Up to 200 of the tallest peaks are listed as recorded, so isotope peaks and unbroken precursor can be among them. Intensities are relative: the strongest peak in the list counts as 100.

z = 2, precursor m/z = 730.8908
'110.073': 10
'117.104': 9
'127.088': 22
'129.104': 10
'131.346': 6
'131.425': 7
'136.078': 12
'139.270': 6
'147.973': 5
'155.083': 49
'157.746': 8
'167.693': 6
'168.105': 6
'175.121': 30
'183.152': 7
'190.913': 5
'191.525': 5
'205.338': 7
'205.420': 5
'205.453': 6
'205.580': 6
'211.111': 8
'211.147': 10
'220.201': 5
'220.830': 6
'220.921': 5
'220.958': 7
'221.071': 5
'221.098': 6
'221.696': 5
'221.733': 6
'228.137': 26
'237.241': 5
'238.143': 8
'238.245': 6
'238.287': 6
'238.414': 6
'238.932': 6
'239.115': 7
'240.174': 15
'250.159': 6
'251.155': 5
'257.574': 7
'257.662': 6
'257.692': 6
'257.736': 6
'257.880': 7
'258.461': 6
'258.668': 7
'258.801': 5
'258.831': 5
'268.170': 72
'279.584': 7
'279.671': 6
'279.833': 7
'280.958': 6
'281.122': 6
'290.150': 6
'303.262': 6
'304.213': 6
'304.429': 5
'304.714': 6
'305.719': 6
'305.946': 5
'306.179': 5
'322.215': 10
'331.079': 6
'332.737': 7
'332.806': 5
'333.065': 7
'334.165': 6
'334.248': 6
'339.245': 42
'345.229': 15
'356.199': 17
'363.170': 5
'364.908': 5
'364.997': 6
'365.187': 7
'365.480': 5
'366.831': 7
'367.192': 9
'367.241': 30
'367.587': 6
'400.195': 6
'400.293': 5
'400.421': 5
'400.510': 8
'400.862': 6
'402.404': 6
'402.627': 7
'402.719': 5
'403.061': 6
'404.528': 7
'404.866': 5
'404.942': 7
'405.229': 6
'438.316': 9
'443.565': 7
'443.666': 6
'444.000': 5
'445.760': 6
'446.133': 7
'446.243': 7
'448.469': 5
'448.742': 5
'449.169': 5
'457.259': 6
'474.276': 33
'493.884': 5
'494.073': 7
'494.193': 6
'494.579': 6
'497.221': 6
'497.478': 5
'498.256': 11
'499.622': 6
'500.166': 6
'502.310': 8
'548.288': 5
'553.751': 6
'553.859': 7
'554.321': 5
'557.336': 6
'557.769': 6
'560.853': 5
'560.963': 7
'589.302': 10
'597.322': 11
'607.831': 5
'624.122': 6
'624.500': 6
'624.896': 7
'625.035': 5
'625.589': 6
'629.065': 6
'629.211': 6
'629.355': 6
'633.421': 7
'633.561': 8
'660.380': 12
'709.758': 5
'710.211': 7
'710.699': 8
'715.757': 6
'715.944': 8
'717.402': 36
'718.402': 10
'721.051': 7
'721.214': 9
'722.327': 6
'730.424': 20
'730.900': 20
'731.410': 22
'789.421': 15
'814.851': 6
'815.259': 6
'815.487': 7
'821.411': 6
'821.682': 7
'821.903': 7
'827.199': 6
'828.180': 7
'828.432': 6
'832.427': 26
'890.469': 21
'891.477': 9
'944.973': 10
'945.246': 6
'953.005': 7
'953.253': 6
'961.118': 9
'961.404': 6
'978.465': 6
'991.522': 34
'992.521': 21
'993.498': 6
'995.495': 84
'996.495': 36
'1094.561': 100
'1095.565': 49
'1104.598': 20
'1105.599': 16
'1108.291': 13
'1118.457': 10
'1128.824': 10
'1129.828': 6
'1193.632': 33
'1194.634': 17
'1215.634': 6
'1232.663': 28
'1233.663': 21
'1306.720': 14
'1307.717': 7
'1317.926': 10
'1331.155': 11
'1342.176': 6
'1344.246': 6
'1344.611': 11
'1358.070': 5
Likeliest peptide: GPLVVYDKDEGLR
Chance of being right: 99%
Also possible: nothing close
Theoretical neutral mass: 1459.7671 Da
Mass error: -0.0 ppm
Intensity explained: 38%
Cleavages seen: 10 of 12
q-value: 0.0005
Peak identities: {"127.09": "a2", "136.08": "immonium Y", "155.08": "b2", "175.12": "y1", "183.15": "int. PL-CO", "211.15": "int. PL", "240.17": "a3", "250.16": "b3-H2O", "268.17": "b3", "339.25": "a4", "345.23": "y3", "367.24": "b4", "474.28": "y4", "589.30": "y5", "597.32": "y10++", "717.40": "y6", "718.40": "y6 iso1", "730.90": "p++", "832.43": "y7", "978.47": "y8-NH3", "995.50": "y8", "996.50": "y8 iso1", "1094.56": "y9", "1095.57": "y9 iso1", "1193.63": "y10", "1194.63": "y10 iso1", "1306.72": "y11", "1307.72": "y11 iso1"}

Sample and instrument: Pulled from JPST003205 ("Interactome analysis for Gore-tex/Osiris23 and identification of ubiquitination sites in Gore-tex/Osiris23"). Derived from Drosophila melanogaster. The sample: strain: Schneider 2 (S2) cells; material: cultured cells; medium: Sf-900II serum-free medium. Digest: trypsin.